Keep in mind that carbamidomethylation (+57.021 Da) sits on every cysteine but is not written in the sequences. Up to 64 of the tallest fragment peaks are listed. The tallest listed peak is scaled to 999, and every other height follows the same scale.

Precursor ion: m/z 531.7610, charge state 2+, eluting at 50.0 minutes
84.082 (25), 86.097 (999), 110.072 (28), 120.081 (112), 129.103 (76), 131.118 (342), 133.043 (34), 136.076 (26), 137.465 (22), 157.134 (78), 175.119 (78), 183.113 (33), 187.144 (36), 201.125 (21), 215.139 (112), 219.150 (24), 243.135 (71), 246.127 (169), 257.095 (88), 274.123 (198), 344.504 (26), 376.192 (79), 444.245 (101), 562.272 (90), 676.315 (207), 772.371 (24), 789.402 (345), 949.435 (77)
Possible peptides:
1. LCLNWSNR (confidence 0.99)
Modifications: only the fixed ones
Formula: C45H71N15O13S
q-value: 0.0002
Residues the ladder does not order: S6-N7
Annotation:
86.097 immonium L/I
133.043 immonium C(cam)
175.119 y1
246.127 a2
274.123 b2
376.192 y3
562.272 y4
676.315 y5
772.371 y6-NH3
789.402 y6
949.435 y7

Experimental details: Organism(s): Microbacterium sp. Sample details: strain: HG3. The proteins had been digested by trypsin. The mass spectrometer used for acquisition was Q Exactive HF.